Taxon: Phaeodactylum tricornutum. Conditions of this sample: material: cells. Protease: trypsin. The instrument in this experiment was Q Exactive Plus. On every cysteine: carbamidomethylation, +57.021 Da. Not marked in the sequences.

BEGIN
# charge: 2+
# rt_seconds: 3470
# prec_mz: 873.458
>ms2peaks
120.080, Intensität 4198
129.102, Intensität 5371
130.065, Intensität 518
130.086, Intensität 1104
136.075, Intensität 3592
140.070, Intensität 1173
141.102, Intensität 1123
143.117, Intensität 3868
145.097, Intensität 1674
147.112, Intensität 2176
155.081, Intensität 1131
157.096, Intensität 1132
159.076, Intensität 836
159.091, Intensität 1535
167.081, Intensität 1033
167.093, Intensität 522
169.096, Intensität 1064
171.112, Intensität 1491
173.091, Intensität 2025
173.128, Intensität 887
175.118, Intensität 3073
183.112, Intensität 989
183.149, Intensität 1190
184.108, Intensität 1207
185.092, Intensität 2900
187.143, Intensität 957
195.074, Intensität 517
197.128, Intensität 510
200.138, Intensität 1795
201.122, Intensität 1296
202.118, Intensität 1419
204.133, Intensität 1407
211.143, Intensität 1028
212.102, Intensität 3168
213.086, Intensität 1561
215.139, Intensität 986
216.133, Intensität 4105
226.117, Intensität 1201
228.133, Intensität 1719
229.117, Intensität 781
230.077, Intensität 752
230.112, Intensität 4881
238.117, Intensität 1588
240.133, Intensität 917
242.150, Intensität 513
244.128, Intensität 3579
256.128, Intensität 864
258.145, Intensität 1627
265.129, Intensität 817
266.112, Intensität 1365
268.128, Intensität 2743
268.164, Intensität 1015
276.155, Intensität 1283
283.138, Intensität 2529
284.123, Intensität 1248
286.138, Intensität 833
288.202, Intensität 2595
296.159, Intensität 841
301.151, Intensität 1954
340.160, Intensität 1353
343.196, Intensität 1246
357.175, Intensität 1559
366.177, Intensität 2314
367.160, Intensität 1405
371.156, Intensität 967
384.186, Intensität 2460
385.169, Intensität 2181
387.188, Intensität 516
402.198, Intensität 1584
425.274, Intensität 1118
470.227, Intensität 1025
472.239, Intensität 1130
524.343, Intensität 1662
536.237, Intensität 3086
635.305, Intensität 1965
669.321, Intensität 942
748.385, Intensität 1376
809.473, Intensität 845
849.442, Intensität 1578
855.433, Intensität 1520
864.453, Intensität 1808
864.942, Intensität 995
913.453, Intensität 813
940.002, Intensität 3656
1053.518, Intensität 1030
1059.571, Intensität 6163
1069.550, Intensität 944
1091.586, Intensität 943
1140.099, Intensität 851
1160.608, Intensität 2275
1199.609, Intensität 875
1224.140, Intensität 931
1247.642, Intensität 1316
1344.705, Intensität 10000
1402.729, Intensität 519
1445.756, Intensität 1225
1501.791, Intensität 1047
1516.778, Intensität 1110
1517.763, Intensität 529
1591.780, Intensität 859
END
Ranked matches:
1. QTATPSTPLTLVMEEK: strong, 90%
PTMs: none
Elemental formula: C75H128N18O27S
Calculated mass: 1744.8917 Da
Intensity explained: 45%
Backbone bonds with an ion: 12 of 15
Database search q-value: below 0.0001
Protein: Coatomer subunit delta (COPdelta, B7GAY9)
Organism: Phaeodactylum tricornutum
Measured neutral mass: 1744.901 Da
Peak assignments: 129.102 y1-H2O, 130.086 y1-NH3, 147.112 y1, 202.118 a2, 212.102 b2-H2O, 213.086 b2-NH3, 230.112 b2, 258.145 y2-H2O, 268.128 internal-TPS-H2O, 276.155 y2, 283.138 b3-H2O, 284.123 b3-NH3, 286.138 internal-TPS, 301.151 b3, 357.175 internal-ATPS, 384.186 b4-H2O, 385.169 b4-NH3, 387.188 y3-H2O, 402.198 b4, 425.274 internal-PLTL, 524.343 internal-PLTLV, 536.237 y4, 635.305 y5, 669.321 b7-H2O, 748.385 y6, 849.442 y7, 864.453 prec-H2O^2+, 864.942 prec-NH3^2+, 1059.571 y9, 1160.608 y10, 1247.642 y11, 1344.705 y12, 1445.756 y13, 1516.778 y14